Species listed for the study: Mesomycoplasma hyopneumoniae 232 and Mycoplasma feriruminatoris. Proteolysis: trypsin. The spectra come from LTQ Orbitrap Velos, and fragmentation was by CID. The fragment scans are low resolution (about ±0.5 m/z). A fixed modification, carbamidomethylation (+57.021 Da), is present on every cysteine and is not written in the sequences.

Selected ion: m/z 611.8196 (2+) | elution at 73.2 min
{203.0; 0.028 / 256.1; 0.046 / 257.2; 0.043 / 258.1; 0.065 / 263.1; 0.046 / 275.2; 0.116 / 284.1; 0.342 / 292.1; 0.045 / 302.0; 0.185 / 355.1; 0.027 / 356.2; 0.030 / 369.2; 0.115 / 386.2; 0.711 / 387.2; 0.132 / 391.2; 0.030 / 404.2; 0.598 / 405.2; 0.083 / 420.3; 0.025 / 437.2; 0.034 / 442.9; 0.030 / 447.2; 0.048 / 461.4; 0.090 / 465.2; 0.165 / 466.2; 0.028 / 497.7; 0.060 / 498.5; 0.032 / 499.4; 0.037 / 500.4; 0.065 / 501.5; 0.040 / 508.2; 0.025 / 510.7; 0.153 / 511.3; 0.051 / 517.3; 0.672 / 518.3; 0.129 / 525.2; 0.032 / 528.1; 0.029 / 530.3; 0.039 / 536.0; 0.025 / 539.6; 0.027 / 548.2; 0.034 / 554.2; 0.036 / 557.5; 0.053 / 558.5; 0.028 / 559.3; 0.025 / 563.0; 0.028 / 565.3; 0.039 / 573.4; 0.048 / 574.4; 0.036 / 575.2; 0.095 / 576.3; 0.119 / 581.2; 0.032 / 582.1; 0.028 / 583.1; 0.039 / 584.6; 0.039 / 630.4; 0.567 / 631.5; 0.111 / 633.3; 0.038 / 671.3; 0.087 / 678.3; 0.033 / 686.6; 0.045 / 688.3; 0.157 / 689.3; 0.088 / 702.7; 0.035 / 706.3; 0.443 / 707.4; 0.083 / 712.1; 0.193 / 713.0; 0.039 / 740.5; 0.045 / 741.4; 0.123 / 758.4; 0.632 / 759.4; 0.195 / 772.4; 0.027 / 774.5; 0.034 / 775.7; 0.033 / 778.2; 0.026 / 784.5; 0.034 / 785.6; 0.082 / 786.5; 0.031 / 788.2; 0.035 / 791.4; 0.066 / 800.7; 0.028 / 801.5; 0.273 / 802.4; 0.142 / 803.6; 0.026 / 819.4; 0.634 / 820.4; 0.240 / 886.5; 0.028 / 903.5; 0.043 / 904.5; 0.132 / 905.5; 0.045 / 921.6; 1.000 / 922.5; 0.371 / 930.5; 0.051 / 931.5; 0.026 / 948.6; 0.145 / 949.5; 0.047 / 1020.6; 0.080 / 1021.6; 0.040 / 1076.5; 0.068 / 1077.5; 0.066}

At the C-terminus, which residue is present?
The residue is lysine (K).

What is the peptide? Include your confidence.
DSVYQLIEQK, confident, 99%

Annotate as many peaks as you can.
921.6: y7
386.2: y3-H2O
517.3: y4
819.4: b7
758.4: y6
404.2: y3
630.4: y5
706.3: b6
922.5: y7 isotope
284.1: b3-H2O
801.5: b7-H2O
820.4: b7 isotope
759.4: y6 isotope
302.0: b3
465.2: b4
688.3: b6-H2O
948.6: b8
802.4: b7-H2O isotope
904.5: y7-NH3
518.3: y4 isotope
741.4: y6-NH3
576.3: b5-NH3
275.2: y2
631.5: y5 isotope
575.2: b5-H2O
461.4: y7++
707.4: b6 isotope
405.2: y3 isotope
1020.6: y8
1076.5: b9
791.4: a7
258.1: y2-NH3
930.5: b8-H2O
447.2: b4-H2O
949.5: b8 isotope
740.5: y6-H2O
905.5: y7-NH3 isotope
903.5: y7-H2O
1021.6: y8 isotope
565.3: a5
499.4: y4-H2O
437.2: a4
678.3: a6
466.2: b4 isotope
203.0: b2

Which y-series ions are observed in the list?
y2, y3, y4, y5, y6, y7 and y8.

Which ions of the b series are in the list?
b2, b3, b4, b6, b7, b8 and b9.